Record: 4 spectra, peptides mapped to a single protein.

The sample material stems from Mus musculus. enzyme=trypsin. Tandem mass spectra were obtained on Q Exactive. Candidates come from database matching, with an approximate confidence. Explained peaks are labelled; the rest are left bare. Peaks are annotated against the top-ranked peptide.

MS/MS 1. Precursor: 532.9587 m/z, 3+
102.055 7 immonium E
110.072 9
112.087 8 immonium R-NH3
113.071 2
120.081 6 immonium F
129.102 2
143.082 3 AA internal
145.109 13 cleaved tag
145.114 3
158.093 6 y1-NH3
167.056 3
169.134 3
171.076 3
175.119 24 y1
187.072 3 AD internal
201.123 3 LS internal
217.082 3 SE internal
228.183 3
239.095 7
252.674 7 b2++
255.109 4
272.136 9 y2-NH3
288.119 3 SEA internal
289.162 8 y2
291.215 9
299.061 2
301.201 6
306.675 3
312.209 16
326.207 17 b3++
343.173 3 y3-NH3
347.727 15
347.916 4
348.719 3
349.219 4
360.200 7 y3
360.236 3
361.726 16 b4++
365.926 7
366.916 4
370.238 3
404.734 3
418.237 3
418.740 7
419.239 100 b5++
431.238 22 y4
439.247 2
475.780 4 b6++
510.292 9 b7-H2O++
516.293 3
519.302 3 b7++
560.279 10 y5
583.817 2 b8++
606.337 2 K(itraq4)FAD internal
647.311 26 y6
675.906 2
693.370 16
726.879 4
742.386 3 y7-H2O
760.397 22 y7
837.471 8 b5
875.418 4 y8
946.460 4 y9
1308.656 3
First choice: (itraq4)-SK(itraq4)FADLSEAANR
Chance of being right: 99%
Competing matches: none

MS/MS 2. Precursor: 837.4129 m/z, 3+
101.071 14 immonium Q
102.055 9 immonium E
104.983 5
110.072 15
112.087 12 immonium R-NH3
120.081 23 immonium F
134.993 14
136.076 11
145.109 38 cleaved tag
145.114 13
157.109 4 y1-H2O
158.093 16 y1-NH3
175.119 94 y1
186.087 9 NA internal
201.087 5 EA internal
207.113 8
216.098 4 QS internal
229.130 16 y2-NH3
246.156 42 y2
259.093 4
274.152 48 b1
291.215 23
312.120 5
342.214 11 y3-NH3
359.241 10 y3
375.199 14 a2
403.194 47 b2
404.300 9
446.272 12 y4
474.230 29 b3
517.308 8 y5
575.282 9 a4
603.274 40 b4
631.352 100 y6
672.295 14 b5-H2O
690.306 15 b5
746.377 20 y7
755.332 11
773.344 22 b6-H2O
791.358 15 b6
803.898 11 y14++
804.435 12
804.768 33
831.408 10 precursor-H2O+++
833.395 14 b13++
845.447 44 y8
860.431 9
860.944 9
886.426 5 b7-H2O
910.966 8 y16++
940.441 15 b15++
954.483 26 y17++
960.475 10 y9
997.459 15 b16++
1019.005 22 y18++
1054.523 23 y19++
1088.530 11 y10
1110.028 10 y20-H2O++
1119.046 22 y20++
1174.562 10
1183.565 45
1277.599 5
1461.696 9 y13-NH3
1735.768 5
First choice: (itraq4)-EEAESTLQSFRQDVDNASLAR
Chance of being right: 99%
Competing matches: none

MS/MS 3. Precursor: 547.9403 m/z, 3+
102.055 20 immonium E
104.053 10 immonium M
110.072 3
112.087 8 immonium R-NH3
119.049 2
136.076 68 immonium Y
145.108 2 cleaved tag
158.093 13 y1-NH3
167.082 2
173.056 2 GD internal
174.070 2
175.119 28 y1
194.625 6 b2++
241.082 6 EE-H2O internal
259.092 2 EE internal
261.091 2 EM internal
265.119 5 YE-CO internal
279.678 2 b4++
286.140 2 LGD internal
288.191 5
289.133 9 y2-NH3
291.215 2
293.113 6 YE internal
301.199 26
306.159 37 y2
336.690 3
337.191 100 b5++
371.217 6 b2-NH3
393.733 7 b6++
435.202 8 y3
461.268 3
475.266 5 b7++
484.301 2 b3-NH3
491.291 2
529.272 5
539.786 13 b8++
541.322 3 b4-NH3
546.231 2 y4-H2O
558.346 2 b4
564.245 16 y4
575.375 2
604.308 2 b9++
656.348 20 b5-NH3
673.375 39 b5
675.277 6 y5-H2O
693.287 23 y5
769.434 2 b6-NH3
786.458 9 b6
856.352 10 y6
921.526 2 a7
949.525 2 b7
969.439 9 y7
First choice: (itraq4)-SRLGDLYEEEMR
Chance of being right: 99%
Competing matches: none

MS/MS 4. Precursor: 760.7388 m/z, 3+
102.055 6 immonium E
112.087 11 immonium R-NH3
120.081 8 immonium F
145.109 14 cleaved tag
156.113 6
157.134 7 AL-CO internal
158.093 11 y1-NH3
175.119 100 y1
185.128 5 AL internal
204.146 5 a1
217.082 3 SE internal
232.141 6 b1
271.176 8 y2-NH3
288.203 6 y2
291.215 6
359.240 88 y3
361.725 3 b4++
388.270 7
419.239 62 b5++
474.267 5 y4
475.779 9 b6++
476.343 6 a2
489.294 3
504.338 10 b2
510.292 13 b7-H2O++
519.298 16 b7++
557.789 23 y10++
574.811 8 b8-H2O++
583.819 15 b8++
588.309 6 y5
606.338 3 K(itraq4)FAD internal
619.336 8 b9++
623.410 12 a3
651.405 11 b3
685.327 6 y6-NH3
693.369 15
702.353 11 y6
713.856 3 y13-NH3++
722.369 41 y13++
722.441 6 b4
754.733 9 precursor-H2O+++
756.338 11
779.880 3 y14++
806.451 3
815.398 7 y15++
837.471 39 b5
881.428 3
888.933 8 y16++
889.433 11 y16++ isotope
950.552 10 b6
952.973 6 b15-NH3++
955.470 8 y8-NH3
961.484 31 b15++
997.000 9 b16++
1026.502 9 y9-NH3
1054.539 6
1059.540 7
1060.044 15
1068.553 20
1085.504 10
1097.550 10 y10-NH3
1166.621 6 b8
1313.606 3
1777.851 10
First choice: (itraq4)-SK(itraq4)FADLSEAANRNNDALR
Chance of being right: 99%
Competing matches: none

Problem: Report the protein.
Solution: Vimentin (Vim, P20152).

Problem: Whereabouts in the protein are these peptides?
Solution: SRLGDLYEEEMR (144-155), EEAESTLQSFRQDVDNASLAR (197-217), SKFADLSEAANR (293-304), SKFADLSEAANRNNDALR (293-310).

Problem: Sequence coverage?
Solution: Sequence coverage: 51/466 residues, 11%.